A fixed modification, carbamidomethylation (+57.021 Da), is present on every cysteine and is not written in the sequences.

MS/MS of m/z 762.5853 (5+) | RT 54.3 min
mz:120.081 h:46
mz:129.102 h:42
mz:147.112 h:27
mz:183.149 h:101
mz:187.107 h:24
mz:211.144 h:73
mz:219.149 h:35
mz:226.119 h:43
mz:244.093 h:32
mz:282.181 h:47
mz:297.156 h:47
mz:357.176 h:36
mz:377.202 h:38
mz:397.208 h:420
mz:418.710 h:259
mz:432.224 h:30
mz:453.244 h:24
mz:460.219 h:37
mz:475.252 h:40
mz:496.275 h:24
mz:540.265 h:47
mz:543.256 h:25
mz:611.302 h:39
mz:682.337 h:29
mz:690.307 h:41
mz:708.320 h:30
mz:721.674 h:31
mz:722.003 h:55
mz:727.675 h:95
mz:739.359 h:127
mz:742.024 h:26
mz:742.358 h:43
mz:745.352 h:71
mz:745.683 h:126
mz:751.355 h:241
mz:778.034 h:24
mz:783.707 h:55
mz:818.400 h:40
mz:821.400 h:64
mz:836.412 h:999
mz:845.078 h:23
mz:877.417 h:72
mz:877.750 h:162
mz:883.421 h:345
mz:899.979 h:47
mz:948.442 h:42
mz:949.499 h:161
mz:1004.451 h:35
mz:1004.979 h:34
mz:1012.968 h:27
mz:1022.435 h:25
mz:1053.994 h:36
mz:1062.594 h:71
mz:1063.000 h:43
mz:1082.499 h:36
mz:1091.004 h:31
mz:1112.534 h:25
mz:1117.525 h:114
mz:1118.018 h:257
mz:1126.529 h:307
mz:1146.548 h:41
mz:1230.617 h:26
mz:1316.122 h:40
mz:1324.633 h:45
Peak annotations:
147.11,y1
377.20,y3
540.27,y4
611.30,y5
682.34,y6
739.36,y7
836.41,y8
418.71,y8++
949.50,y9
475.25,y9++
244.09,b2
357.18,b3
1004.45,b8
1117.53,b9
1230.62,b10
1012.97,b17++
1091.00,b19++
727.68,b19+++
1126.53,b20++
751.36,b20+++
783.71,b21+++
821.40,b22+++
845.08,b23+++
1324.63,b24++
883.42,b24+++
129.10,y1-H2O
818.40,y8-H2O
1053.99,b18-NH3++
1082.50,b19-NH3++
1118.02,b20-NH3++
1316.12,b24-NH3++
183.15,int LP-CO
211.14,int LP
226.12,int GAP
282.18,int API
297.16,int PGAA
397.21,int PIAD
460.22,int PGAAY
496.28,int PIADV
120.08,imm. F
Top candidate: QDLPKDCFIIYQGHHGDVGAPIADVILPGAAYTEK
How sure: very strong
Not ruled out: n/a
PTMs: only the fixed ones; Error: -0.8 ppm; Bond coverage: 20 of 34; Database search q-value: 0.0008; From protein: NADH-ubiquinone oxidoreductase 75 kDa subunit, mitochondrial (NDUFS1, P28331); Order not shown by the fragments: Q1-D2, P4-F8, Y11-D17, V18-G19, V25-I26, T33-E34

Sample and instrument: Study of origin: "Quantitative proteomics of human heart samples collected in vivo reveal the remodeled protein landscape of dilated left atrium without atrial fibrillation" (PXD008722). The sample comes from Homo sapiens. Experimental condition: material: right atrium biopsy; clinical group: mitral valve regurgitation; fraction: 2. Digestion protease: trypsin. MS/MS on Q Exactive, fragmentation by HCD.